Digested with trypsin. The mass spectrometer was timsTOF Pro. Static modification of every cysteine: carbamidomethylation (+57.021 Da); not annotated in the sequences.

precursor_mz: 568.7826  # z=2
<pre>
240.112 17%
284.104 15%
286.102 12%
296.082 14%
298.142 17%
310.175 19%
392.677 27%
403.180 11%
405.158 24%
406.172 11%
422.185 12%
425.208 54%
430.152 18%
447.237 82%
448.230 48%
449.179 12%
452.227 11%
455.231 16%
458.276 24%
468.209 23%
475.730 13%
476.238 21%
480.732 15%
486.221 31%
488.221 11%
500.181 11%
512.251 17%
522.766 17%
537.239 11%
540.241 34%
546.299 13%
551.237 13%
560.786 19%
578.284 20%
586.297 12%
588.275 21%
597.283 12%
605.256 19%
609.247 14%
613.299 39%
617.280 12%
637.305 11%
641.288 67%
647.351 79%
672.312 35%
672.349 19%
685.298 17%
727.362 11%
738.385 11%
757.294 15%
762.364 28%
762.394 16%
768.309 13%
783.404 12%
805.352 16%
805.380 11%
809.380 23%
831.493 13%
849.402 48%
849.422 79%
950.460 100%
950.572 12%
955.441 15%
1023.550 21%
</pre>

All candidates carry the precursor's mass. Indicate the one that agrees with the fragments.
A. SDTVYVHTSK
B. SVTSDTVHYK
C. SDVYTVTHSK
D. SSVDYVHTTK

SVTSDTVHYK, labeled B. The b and y ions that match come to 1 for A, 9 for B, 0 for C and 0 for D.

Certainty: 0.99
Matched peaks: y2 (310.175), y3 (447.237), y4 (546.299), y5 (647.351), y6 (762.364), y7 (849.402), y7^2 (425.208), y8 (950.460), y8^2 (475.730), b7-H2O (672.312), b8-H2O (809.380), int. VTSD (403.180), int. TSDT (405.158)